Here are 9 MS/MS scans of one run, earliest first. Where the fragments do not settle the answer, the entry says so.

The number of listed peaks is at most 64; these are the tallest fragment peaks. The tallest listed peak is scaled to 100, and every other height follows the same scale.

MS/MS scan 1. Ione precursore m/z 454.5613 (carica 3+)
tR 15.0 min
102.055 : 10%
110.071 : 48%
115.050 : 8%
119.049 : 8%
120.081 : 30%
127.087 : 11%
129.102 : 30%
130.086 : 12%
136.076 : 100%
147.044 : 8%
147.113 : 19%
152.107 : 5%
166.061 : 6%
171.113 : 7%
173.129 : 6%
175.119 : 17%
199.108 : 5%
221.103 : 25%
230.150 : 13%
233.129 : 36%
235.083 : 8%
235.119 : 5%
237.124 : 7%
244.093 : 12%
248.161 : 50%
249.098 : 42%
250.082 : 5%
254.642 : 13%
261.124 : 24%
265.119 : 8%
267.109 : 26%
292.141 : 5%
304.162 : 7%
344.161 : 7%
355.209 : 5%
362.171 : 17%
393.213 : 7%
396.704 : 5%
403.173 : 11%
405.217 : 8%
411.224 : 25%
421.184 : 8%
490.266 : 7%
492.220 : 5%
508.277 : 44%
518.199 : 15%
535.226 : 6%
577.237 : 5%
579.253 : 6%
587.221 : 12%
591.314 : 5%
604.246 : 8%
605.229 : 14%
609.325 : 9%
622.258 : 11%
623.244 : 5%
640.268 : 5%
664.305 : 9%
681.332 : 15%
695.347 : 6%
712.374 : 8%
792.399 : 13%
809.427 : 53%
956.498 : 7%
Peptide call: EHK[+43.0058]DSLTPYTK
Confidence: very likely
Runners-up: none
Elemental formula: C59H92N16O21 | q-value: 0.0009 | Residues whose order the peaks leave open: E1-H2, K3-S5
What each peak is: 102.055: a1 | 110.071: imm. H | 129.102: y1-H2O | 130.086: y1-NH3 | 136.076: imm. Y | 147.113: y1 | 171.113: TP-CO internal | 199.108: TP internal | 230.150: y2-H2O | 233.129: PY-CO internal | 237.124: YT-CO internal | 248.161: y2 | 249.098: b2-H2O | 254.642: y4++ | 261.124: PY internal | 265.119: YT internal | 267.109: b2 | 344.161: TPY-H2O internal | 362.171: TPY internal | 393.213: y3-H2O | 411.224: y3 | 421.184: b3-NH3 | 490.266: y4-H2O | 508.277: y4 | 535.226: b4-H2O | 591.314: y5-H2O | 609.325: y5 | 622.258: b5-H2O | 623.244: b5-NH3 | 640.268: b5

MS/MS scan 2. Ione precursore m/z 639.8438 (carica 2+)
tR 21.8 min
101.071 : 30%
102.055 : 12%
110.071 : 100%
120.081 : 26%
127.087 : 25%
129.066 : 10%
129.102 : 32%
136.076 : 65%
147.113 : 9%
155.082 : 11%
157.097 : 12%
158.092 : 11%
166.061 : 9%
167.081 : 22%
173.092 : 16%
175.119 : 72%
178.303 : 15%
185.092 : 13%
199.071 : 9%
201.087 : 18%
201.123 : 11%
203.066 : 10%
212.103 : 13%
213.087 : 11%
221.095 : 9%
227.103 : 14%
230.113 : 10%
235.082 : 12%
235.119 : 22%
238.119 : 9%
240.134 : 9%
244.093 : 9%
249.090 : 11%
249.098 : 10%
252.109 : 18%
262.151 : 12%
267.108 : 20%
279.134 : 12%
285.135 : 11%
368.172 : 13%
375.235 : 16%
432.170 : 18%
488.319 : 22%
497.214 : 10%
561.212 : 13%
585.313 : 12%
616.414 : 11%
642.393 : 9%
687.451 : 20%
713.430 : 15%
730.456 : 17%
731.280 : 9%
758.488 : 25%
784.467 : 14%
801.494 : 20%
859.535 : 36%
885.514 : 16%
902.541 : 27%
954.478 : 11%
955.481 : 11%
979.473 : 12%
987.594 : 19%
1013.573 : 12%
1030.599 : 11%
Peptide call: M[+15.9949]TQTAAK[+43.0058]ILSR
Confidence: toss-up
Runners-up: none
What each peak is: 101.071: imm. Q | 158.092: y1-NH3 | 175.119: y1 | 185.092: b2-CH4SO | 221.095: a2 | 249.090: b2 | 262.151: y2 | 375.235: y3 | 488.319: y4 | 642.393: y5-NH3 | 713.430: y6-NH3 | 730.456: y6 | 784.467: y7-NH3 | 801.494: y7 | 885.514: y8-NH3 | 902.541: y8 | 1013.573: y9-NH3 | 1030.599: y9

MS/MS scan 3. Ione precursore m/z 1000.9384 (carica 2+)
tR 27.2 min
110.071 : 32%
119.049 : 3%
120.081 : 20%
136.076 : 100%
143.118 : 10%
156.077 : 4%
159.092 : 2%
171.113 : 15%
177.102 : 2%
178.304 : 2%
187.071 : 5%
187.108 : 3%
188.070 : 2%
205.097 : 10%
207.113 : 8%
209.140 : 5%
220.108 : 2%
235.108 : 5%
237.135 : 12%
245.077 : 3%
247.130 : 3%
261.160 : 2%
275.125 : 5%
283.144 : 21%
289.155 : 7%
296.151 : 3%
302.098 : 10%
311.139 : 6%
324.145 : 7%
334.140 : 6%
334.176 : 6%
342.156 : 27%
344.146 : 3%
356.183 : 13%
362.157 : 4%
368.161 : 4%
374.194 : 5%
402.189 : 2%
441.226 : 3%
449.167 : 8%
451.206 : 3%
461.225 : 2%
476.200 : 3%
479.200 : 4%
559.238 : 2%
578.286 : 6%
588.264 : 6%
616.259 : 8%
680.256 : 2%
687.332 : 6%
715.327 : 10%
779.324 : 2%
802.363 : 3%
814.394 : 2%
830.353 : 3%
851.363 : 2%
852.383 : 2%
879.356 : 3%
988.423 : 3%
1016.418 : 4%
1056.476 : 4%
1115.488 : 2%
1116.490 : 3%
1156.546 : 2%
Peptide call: VAYFGEDVGM[+15.9949]NSHHVHW
Confidence: very likely
Runners-up: none
Elemental formula: C90H121N25O26S | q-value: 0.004 | Residues whose order the peaks leave open: V1-A2, F4-H13
What each peak is: 110.071: imm. H | 120.081: imm. F | 136.076: imm. Y | 143.118: a2 | 159.092: imm. W | 171.113: b2 | 187.071: GE internal | 205.097: y1 | 207.113: AY-CO internal | 209.140: HV-CO internal | 235.108: AY internal | 237.135: HV internal | 245.077: ED internal | 247.130: HH-CO internal | 275.125: HH internal | 283.144: YF-CO internal | 302.098: GED internal | 311.139: YF internal | 324.145: y2-H2O | 334.140: FGE internal | 334.176: b3 | 342.156: y2 | 344.146: EDV internal | 362.157: SHH internal | 368.161: YFG internal | 374.194: HHV internal | 441.226: y3 | 449.167: FGED internal | 461.225: SHHV internal | 476.200: NSHH internal | 578.286: y4 | 1056.476: y9-CH4SO

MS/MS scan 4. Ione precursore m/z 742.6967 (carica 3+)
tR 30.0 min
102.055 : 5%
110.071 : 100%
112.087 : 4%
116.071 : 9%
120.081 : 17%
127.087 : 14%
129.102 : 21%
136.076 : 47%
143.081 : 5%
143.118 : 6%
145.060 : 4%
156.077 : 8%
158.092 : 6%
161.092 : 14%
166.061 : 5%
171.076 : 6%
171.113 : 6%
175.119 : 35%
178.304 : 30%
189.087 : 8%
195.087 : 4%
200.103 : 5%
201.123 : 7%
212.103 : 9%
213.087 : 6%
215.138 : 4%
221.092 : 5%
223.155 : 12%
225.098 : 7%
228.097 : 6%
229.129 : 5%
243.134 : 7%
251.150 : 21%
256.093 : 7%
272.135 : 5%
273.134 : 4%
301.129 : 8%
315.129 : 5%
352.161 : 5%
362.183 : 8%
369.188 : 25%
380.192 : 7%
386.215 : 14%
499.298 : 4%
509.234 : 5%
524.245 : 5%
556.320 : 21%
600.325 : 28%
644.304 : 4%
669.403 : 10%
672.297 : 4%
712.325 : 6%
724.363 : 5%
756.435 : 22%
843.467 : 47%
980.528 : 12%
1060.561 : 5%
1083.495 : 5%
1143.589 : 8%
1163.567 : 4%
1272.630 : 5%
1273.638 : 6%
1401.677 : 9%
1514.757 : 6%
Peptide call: TSGSELHLEEYHSSLGLPNR
Confidence: near certain
Runners-up: none
Elemental formula: C95H148N28O34 | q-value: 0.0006 | Residues whose order the peaks leave open: T1-S2, G3-H7, P18-N19
What each peak is: 102.055: imm. E | 110.071: imm. H | 112.087: imm. R-NH3 | 136.076: imm. Y | 143.118: LG-CO internal | 145.060: SG internal | 158.092: y1-NH3 | 161.092: a2 | 171.076: b2-H2O | 171.113: LG internal | 175.119: y1 | 189.087: b2 | 201.123: SL internal | 212.103: PN internal | 215.138: EL-CO internal | 223.155: LH-CO internal | 225.098: HS internal | 228.097: b3-H2O | 243.134: EL internal | 251.150: LH internal | 272.135: y2-NH3 | 273.134: YH-CO internal | 301.129: YH internal | 315.129: b4-H2O | 362.183: ELH-H2O internal | 369.188: y3-NH3 | 380.192: ELH internal | 386.215: y3 | 499.298: y4 | 509.234: HLEE internal | 556.320: y5 | 669.403: y6 | 712.325: b7 | 756.435: y7 | 843.467: y8 | 980.528: y9 | 1083.495: b10 | 1143.589: y10 | 1272.630: y11 | 1273.638: y11 isotope | 1401.677: y12 | 1514.757: y13

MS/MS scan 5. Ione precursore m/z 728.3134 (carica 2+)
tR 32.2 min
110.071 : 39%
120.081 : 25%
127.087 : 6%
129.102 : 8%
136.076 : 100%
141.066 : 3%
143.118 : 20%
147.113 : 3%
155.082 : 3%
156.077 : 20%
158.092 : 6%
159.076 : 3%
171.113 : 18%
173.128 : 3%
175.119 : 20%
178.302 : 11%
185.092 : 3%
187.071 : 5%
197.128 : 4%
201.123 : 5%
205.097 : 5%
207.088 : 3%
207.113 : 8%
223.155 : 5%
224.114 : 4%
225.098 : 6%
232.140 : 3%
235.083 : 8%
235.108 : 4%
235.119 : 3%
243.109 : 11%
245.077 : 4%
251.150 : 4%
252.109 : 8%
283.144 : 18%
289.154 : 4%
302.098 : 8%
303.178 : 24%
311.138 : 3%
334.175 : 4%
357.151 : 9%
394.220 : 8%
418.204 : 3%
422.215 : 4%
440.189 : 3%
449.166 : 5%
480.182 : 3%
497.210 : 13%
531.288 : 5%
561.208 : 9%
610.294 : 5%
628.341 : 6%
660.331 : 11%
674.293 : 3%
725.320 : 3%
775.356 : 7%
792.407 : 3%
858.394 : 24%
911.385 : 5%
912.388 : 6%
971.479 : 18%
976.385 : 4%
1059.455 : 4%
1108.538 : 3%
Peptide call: VAYFGEDIGM[+15.9949]NSH
Confidence: near certain
Runners-up: none
Elemental formula: C63H90N16O22S | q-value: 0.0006 | Residues whose order the peaks leave open: V1-A2, F4-D7, G9-M10
What each peak is: 110.071: imm. H | 120.081: imm. F | 136.076: imm. Y | 143.118: a2 | 156.077: y1 | 159.076: GE-CO internal | 171.113: b2 | 187.071: GE internal | 205.097: FG internal | 207.113: AY-CO internal | 225.098: y2-H2O | 235.108: AY internal | 243.109: y2 | 245.077: ED internal | 283.144: YF-CO internal | 302.098: GED internal | 311.138: YF internal | 334.175: b3 | 357.151: y3 | 440.189: y4-CH4SO | 449.166: FGED internal | 497.210: y5-CH4SO | 561.208: y5 | 610.294: y6-CH4SO | 674.293: y6 | 725.320: y7-CH4SO | 911.385: y9-CH4SO

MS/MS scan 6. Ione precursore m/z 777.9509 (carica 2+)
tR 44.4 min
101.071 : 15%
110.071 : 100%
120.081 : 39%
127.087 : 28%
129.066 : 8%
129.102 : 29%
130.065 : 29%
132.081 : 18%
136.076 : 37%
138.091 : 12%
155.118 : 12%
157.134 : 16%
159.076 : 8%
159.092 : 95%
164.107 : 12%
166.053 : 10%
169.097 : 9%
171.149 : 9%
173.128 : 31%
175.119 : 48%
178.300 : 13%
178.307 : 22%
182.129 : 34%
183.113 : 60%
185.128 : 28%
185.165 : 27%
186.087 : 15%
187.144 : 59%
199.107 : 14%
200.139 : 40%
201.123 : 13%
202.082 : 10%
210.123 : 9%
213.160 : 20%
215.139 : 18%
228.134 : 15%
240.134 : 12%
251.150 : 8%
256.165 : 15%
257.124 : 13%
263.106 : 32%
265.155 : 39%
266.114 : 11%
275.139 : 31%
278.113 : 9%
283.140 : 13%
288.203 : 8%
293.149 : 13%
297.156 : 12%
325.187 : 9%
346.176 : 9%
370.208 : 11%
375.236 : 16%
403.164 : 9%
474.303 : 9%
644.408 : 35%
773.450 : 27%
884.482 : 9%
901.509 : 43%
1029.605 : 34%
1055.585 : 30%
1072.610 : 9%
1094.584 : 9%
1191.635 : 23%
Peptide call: unknown

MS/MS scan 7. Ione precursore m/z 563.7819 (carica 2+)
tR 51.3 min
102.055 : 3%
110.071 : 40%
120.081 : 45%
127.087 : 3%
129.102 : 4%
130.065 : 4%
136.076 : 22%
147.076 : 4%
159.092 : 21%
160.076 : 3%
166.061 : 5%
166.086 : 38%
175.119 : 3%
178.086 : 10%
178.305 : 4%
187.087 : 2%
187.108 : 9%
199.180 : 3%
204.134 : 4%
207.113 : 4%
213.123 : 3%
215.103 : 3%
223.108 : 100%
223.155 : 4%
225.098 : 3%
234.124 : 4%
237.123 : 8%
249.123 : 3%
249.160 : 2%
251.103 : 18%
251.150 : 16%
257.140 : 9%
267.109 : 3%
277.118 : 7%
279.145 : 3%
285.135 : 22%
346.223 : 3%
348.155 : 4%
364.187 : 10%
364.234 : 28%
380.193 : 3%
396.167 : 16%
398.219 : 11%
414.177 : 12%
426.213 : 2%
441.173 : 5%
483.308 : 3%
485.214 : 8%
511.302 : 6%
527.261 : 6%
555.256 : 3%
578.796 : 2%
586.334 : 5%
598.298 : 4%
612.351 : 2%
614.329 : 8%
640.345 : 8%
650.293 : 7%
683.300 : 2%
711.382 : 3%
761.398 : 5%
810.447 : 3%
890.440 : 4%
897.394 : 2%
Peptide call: SYIIHFEAF
Confidence: near certain
Runners-up: none
Elemental formula: C56H75N11O14 | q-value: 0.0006 | Residues whose order the peaks leave open: S1-Y2
What each peak is: 102.055: imm. E | 110.071: imm. H | 120.081: imm. F | 136.076: imm. Y | 166.086: y1 | 223.108: a2 | 223.155: IH-CO internal | 237.123: y2 | 249.123: FE-CO internal | 251.103: b2 | 251.150: IH internal | 257.140: HF-CO internal | 277.118: FE internal | 285.135: HF internal | 348.155: y3-H2O | 364.187: b3 | 364.234: IIH internal | 396.167: HFE-H2O internal | 398.219: IHF internal | 414.177: HFE internal | 485.214: HFEA internal | 511.302: IIHF internal | 527.261: IHFE internal | 586.334: a5 | 614.329: b5 | 650.293: y5 | 761.398: b6 | 890.440: b7

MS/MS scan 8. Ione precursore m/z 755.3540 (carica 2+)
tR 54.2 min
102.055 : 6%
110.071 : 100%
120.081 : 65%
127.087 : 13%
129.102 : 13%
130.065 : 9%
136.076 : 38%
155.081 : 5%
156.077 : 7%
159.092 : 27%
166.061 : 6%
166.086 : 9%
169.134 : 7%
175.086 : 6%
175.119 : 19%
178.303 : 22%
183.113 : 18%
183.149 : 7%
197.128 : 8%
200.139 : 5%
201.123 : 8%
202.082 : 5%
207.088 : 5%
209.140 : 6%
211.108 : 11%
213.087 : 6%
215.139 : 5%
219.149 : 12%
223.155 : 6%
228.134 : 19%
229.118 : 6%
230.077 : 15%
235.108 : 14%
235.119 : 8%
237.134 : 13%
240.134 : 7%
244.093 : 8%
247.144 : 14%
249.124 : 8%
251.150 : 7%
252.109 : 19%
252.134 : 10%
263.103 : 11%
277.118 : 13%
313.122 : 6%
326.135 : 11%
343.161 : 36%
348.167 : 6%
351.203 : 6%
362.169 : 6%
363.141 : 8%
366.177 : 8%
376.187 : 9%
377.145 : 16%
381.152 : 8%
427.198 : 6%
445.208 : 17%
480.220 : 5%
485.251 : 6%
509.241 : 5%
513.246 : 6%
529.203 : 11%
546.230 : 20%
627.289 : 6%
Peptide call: LNDFVFEVHNEF
Confidence: toss-up
Runners-up: none
What each peak is: 102.055: imm. E | 110.071: imm. H | 120.081: imm. F | 166.086: y1 | 200.139: a2 | 211.108: b2-NH3 | 228.134: b2 | 277.118: y2-H2O | 326.135: b3-NH3 | 343.161: b3 | 348.167: EVH-H2O internal | 362.169: DFV internal | 363.141: HNE-H2O internal | 366.177: EVH internal | 376.187: VFE internal | 377.145: NDF internal | 381.152: HNE internal | 480.220: EVHN internal | 509.241: DFVF internal | 513.246: FEVH internal | 529.203: y4-NH3 | 546.230: y4 | 627.289: y5-H2O

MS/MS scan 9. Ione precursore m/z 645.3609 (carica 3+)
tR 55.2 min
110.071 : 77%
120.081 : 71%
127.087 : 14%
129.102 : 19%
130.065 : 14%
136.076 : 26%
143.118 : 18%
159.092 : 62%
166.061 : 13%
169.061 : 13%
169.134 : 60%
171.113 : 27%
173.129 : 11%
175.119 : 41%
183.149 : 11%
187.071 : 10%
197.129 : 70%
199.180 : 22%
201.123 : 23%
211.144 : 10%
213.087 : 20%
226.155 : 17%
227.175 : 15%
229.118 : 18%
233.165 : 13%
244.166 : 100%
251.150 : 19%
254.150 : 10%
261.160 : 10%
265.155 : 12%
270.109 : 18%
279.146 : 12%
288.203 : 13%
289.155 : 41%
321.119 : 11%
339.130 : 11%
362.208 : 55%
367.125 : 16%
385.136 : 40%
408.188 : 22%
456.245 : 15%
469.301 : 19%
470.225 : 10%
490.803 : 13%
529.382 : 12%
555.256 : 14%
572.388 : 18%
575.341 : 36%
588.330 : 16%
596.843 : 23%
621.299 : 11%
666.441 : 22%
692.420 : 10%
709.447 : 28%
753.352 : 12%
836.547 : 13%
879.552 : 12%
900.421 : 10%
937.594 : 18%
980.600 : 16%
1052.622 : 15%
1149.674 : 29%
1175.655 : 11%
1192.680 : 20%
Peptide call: EGTDLLLPDTGLHLK[+43.0058]LR
Confidence: very likely
Runners-up: none
Elemental formula: C85H144N24O27 | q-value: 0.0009 | Residues whose order the peaks leave open: E1-G2, T3-L7, P8-D9, G11-L12, L14-K15
What each peak is: 110.071: imm. H | 169.061: b2-H2O | 175.119: y1 | 187.071: b2 | 270.109: b3-H2O | 288.203: y2 | 385.136: b4-H2O | 490.803: y8++ | 572.388: y4 | 588.330: y10-NH3++ | 596.843: y10++ | 621.299: PDTGLH internal | 692.420: y5-NH3 | 709.447: y5 | 879.552: y7 | 980.600: y8 | 1175.655: y10-NH3 | 1192.680: y10

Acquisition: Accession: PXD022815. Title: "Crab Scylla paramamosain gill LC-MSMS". The sample analysed here came from Scylla paramamosain. Digestion enzyme: trypsin. Fragment spectra were generated by HCD and measured on Orbitrap Fusion Lumos.